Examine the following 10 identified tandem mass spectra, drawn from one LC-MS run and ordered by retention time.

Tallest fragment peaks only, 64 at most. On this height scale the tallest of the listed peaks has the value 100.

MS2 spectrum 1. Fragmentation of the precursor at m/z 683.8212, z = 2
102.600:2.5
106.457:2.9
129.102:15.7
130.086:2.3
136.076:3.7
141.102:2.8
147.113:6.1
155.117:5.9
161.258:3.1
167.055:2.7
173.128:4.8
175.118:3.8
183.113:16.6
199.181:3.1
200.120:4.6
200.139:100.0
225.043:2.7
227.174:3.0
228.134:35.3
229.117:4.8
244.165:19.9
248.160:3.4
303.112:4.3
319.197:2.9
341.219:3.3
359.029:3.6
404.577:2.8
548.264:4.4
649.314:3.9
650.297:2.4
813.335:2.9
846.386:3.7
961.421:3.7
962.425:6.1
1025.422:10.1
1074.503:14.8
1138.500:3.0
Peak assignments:
147.113: y1+
248.160: y2+
319.197: y3+
548.264: y5+
649.314: y6+
1025.422: y9+
1138.500: y10+
228.134: b2+
341.219: b3+
129.102: y1-H2O+
130.086: y1-NH3+
846.386: y8-CH4SO+
961.421: y9-CH4SO+
1074.503: y10-CH4SO+
200.139: a2+
199.181: internal-II-CO
227.174: internal-II
229.117: internal-ID
962.425: y9-CH4SO+ iso1
Peptide: NIIDM[+15.9949]NTNDATK with an M+1 precursor
Chance of being right: 0.99
Theoretical neutral mass: 1364.6242 Da; Residues the ladder does not order: N1-I2, D4-N6, N8-D9

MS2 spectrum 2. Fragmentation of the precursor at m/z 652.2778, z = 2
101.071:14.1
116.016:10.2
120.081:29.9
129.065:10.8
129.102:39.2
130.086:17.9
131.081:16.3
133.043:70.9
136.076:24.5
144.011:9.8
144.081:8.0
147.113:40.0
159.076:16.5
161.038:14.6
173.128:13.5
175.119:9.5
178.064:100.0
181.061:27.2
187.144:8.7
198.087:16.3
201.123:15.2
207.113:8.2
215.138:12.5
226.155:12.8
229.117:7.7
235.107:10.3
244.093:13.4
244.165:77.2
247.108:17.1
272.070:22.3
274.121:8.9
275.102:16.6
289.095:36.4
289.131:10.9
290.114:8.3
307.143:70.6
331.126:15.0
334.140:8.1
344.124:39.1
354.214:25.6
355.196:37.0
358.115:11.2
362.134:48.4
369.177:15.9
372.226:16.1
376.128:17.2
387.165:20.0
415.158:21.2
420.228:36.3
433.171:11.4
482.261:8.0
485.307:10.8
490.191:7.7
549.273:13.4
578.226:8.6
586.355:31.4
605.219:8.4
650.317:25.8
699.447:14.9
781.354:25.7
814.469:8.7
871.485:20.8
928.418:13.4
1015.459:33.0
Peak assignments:
147.113: y1+
307.143: y2+
420.228: y3+
549.273: y4+
650.317: y5+
781.354: y6+
928.418: y7+
1015.459: y8+
289.095: b2+
376.128: b3+
129.102: y1-H2O+
130.086: y1-NH3+
289.131: y2-H2O+
290.114: y2-NH3+
272.070: b2-NH3+
358.115: b3-H2O+
133.043: a1+
344.124: internal-MTE-H2O
362.134: internal-MTE
101.071: imm(Q)
120.081: imm(F)
Peptide: C[+57.0215]QSFMTELC[+57.0215]K
Chance of being right: 0.99
Theoretical neutral mass: 1302.5407 Da; Error: +0.3 ppm; Residues the ladder does not order: C1-Q2

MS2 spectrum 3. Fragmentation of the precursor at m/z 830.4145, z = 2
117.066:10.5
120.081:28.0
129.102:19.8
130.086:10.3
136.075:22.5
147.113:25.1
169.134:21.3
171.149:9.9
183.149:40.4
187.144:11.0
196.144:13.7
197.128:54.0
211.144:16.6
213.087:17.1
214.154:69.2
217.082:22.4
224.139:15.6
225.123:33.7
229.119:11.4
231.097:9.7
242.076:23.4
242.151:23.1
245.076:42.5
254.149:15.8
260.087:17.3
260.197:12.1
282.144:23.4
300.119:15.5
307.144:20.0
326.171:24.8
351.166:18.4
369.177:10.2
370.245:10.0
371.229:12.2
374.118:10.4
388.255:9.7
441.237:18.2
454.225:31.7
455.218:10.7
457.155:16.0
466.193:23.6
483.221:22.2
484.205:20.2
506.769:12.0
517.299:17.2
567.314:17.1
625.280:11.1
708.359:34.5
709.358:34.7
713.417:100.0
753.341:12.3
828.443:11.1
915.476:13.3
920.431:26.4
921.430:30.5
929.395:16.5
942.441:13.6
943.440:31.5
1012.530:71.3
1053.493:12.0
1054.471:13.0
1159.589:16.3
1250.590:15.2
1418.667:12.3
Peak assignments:
147.113: y1+
260.197: y2+
388.255: y3+
517.299: y4+
713.417: y6+
828.443: y7+
915.476: y8+
1012.530: y9+
506.769: y9++
1159.589: y10+
1418.667: y13+
242.151: b2+
129.102: y1-H2O+
130.086: y1-NH3+
370.245: y3-H2O+
371.229: y3-NH3+
224.139: b2-H2O+
225.123: b2-NH3+
282.144: b3-NH3+
369.177: b4-NH3+
483.221: b5-H2O+
484.205: b5-NH3+
929.395: b9-H2O+
214.154: a2+
169.134: internal-PV-CO
197.128: internal-PV
213.087: internal-DP
229.119: internal-VE
242.076: internal-GSD-H2O
260.087: internal-GSD
300.119: internal-PSD
326.171: internal-PVE
454.225: internal-PVEQ
567.314: internal-PVEQL
625.280: internal-PSDPVE
120.081: imm(F)
Peptide: QLGSDFPSDPVEQLK
Chance of being right: 0.99
Theoretical neutral mass: 1658.8152 Da; Error: -0.4 ppm; Residues the ladder does not order: Q1-L2, G3-D5, P10-V11

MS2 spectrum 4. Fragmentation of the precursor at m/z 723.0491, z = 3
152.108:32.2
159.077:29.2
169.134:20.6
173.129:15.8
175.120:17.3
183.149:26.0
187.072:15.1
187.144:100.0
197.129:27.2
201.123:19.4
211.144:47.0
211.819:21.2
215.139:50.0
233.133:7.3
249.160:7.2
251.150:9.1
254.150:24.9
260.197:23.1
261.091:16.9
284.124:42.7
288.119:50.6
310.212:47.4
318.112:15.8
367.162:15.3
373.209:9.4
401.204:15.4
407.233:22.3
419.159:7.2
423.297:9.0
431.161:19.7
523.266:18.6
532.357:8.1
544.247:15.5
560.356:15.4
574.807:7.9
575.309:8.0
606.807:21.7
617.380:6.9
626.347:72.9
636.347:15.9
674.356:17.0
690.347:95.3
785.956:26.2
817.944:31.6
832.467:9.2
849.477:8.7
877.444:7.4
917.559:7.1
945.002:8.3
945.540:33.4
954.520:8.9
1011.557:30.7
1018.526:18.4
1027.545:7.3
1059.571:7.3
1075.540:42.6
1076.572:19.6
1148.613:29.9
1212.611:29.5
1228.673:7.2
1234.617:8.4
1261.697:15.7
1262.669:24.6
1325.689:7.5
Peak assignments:
260.197: y2+
407.233: y3+
690.347: y6+
1018.526: y10+
1075.540: y11+
1212.611: y12+
606.807: y12++
1325.689: y13+
817.944: y16++
215.139: b2+
401.204: b4+
954.520: b9+
1148.613: b11+
574.807: b11++
626.347: y6-CH4SO+
1011.557: y11-CH4SO+
1261.697: y13-CH4SO+
785.956: y16-CH4SO++
197.129: b2-H2O+
254.150: b3-H2O+
187.144: a2+
373.209: a4+
284.124: internal-PAD
288.119: internal-TGE
310.212: internal-PLV
318.112: internal-GEM
419.159: internal-TGEM
423.297: internal-PLVL
431.161: internal-PADM[+15.9949]
544.247: internal-PADM[+15.9949]I
560.356: internal-PLVLH
617.380: internal-PLVLHG
575.309: b11++ iso1
Peptide: LTGEMPLVLHGGTGIPADM[+15.9949]IK with an M+1 precursor
Chance of being right: 0.99
Theoretical neutral mass: 2165.1224 Da; Residues the ladder does not order: L1-T2, G3-E4, P6-V8, G12-I15, P16-D18, I20-K21

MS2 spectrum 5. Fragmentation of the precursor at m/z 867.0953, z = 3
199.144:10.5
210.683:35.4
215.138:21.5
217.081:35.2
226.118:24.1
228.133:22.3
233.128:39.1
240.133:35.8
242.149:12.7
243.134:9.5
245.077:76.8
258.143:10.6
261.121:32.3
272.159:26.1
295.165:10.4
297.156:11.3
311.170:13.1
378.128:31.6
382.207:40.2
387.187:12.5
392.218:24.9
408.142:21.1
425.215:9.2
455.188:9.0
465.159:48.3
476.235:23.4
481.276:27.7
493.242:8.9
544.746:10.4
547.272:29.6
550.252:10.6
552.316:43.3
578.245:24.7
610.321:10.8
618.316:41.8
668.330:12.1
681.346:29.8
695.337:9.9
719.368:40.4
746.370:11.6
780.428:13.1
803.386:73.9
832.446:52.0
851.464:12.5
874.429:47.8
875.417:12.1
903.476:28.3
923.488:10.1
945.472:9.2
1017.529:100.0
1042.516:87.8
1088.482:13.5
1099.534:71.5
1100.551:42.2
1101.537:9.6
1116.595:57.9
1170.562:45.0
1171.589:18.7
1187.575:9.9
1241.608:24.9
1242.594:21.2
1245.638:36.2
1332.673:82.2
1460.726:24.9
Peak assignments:
476.235: y4+
547.272: y5+
618.316: y6+
746.370: y8+
803.386: y9+
874.429: y10+
945.472: y11+
1042.516: y12+
1099.534: y13+
1170.562: y14+
1241.608: y15+
245.077: b2+
408.142: b3+
465.159: b4+
578.245: b5+
1088.482: b11+
1187.575: b12+
258.143: y2-H2O+
387.187: y3-H2O+
217.081: a2+
550.252: a5+
226.118: internal-AGP
240.133: internal-PAA
242.149: internal-AAV
297.156: internal-AAGP
311.170: internal-PAAA
382.207: internal-PAAAA
425.215: internal-PAAGGA
481.276: internal-PAAAAV
1100.551: y13+ iso1
1101.537: y13+ iso2
1242.594: y15+ iso1
Peptide: DEYGIEPAAAAVAVAAGPAAGGAAAAEEK with an M+1 precursor
Chance of being right: 0.99
Theoretical neutral mass: 2597.2609 Da; Residues the ladder does not order: D1-E2, E6-A11, A13-V14, G22-A23, A26-K29

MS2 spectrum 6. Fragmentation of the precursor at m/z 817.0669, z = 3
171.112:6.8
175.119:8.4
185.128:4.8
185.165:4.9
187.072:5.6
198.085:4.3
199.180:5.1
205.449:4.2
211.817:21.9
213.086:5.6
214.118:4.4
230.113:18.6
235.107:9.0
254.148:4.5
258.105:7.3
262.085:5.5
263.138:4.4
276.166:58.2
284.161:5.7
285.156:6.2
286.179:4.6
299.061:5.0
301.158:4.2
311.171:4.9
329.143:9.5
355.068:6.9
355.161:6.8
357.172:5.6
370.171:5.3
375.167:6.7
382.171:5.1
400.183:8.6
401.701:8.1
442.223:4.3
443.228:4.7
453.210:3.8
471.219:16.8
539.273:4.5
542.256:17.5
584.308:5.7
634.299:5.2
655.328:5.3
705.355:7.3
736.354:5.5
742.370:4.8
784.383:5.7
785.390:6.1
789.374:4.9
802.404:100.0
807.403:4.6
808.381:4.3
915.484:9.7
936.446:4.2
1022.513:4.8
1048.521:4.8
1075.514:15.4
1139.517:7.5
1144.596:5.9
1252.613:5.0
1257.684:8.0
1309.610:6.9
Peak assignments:
175.119: y1+
276.166: y2+
705.355: y7+
802.404: y8+
401.701: y8++
915.484: y9+
1075.514: y10+
1309.610: y12+
258.105: b3+
329.143: b4+
400.183: b5+
471.219: b6+
542.256: b7+
655.328: b8+
784.383: y8-H2O+
785.390: y8-NH3+
382.171: b5-H2O+
453.210: b6-H2O+
230.113: a3+
443.228: a6+
171.112: internal-IG
185.128: internal-AI
187.072: internal-AD
214.118: internal-AAA
235.107: internal-SF
285.156: internal-AAAA
357.172: internal-IGEG
Peptide: AADAAAAIGEGLQSFC[+57.0215]IPGSVADTR with an M+1 precursor
Chance of being right: 0.99
Theoretical neutral mass: 2447.1751 Da; Residues the ladder does not order: A1-D3, G9-Q13, S14-F15, G19-D23

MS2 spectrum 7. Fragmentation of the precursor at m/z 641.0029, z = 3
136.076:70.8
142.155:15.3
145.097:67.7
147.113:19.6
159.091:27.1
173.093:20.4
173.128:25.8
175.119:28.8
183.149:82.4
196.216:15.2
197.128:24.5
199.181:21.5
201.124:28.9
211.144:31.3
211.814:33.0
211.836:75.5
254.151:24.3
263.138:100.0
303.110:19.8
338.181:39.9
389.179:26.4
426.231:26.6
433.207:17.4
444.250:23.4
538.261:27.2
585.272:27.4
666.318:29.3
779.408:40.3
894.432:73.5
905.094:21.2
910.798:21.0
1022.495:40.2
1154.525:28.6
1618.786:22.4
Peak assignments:
175.119: y1+
338.181: y2+
538.261: y4+
666.318: y5+
779.408: y6+
894.432: y7+
1022.495: y8+
173.093: b2+
444.250: b5+
426.231: b5-H2O+
145.097: a2+
173.128: internal-SL-CO
183.149: internal-IP-CO
201.124: internal-SL
211.144: internal-IP
585.272: internal-PIMQD
136.076: imm(Y)
Peptide: TAASLIPIMQDIQAEYR with an M+1 precursor
Chance of being right: 0.99
Theoretical neutral mass: 1918.9822 Da; Residues the ladder does not order: T1-A2, A3-L5, I6-M9, A14-E15

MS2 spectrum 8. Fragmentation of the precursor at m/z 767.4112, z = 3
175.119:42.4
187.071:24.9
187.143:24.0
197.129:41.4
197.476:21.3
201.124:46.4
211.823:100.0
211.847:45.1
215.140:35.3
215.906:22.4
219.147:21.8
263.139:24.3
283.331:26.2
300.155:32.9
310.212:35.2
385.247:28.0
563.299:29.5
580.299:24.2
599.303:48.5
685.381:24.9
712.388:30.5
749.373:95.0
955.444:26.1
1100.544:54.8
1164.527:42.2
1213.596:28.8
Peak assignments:
175.119: y1+
563.299: y4+
749.373: y5+
300.155: b3+
599.303: b6+
712.388: b7+
685.381: y5-CH4SO+
1100.544: y10-CH4SO+
310.212: internal-IPV
Peptide: LADIGEIPVIIGGSDVWQIM[+15.9949]R with an M+2 precursor
Chance of being right: 0.90
Theoretical neutral mass: 2297.2090 Da; Residues the ladder does not order: L1-D3, I4-E6, P8-V16, Q18-M20

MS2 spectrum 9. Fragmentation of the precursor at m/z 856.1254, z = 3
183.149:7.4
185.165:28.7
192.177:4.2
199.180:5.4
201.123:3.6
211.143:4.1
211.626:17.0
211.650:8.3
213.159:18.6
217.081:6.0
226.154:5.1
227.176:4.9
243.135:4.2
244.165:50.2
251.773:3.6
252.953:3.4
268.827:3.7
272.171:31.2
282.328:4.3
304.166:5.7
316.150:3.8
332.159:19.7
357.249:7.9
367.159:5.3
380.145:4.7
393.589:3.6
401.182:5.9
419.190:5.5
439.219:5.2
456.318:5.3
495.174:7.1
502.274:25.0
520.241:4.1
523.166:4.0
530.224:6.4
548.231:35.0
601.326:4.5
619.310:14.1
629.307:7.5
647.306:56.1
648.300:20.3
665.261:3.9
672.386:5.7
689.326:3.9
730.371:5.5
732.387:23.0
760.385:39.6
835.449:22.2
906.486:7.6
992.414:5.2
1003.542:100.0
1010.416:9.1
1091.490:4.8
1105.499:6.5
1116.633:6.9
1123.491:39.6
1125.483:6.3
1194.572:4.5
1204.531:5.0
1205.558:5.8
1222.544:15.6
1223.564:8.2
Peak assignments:
244.165: y2+
357.249: y3+
456.318: y4+
672.386: y6+
835.449: y7+
906.486: y8+
1003.542: y9+
502.274: y9++
1116.633: y10+
213.159: b2+
730.371: b7+
1123.491: b10+
1222.544: b11+
226.154: y2-H2O+
1105.499: b10-H2O+
1204.531: b11-H2O+
185.165: a2+
1194.572: a11+
183.149: internal-IP-CO
199.180: internal-LL-CO
211.143: internal-IP
217.081: internal-SE
227.176: internal-LL
316.150: internal-SEV
332.159: internal-PAY
380.145: internal-TYD
419.190: internal-PAYS
495.174: internal-TYDD
548.231: internal-PAYSE
647.306: internal-PAYSEV
648.300: internal-PAYSEV iso1
1223.564: b11+ iso1
Peptide: IVMDGLTYDDVLLIPAYSEVLPK with an M+2 precursor
Chance of being right: 0.99
Theoretical neutral mass: 2563.3495 Da; Residues the ladder does not order: I1-V2, M3-T7, Y8-D10, S18-E19, P22-K23

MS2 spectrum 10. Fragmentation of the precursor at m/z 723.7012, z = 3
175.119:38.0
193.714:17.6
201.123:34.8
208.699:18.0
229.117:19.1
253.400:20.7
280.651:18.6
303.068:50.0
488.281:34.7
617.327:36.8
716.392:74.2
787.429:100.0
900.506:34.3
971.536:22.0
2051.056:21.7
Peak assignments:
175.119: y1+
488.281: y4+
617.327: y5+
716.392: y6+
787.429: y7+
900.506: y8+
971.536: y9+
201.123: internal-LS
229.117: internal-LD
Peptide: EYGGAGLDALSYAIAVEELAR with an M+1 precursor
Chance of being right: 0.90
Theoretical neutral mass: 2167.0797 Da; Residues the ladder does not order: E1-Y12, E18-A20

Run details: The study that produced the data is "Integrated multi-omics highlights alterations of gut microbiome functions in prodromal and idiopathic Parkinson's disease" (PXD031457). Cleavage enzyme: trypsin. The data come from Q Exactive HF.